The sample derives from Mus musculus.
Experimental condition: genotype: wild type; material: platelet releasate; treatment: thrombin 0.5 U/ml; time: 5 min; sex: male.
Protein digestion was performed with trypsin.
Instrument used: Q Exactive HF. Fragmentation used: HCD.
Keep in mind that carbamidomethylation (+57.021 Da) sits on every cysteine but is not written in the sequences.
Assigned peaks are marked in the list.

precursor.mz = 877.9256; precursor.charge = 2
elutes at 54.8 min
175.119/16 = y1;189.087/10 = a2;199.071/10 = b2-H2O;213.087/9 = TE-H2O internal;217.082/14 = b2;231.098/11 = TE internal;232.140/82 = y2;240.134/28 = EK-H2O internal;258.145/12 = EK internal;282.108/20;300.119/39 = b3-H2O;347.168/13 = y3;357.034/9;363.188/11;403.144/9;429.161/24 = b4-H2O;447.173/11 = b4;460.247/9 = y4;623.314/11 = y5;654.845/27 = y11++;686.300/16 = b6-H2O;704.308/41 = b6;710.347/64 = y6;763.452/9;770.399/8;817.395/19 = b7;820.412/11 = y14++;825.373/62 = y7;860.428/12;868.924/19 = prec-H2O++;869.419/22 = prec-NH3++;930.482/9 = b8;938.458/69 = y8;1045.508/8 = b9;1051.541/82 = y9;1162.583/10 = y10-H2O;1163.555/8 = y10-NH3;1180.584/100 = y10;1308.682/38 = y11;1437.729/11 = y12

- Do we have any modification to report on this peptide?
  Negative.

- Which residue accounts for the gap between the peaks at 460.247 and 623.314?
  The residue matching the gap of 163.067 is tyrosine (Y), residue mass 163.063.

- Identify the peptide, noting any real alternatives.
  DTTEKELLDSYIDGR
Confidence in the match: 99%

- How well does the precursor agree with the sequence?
  The calculated m/z equals 877.9258; accordingly, the error equals -0.2 ppm.

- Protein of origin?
  Prothrombin (F2, P19221), residues 346 to 360.

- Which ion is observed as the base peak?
  m/z 1180.584, ion y10, the last 10 residues (ELLDSYIDGR), charge 1+.

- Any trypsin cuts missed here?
  Missed cleavages: 1; C-terminal to K5.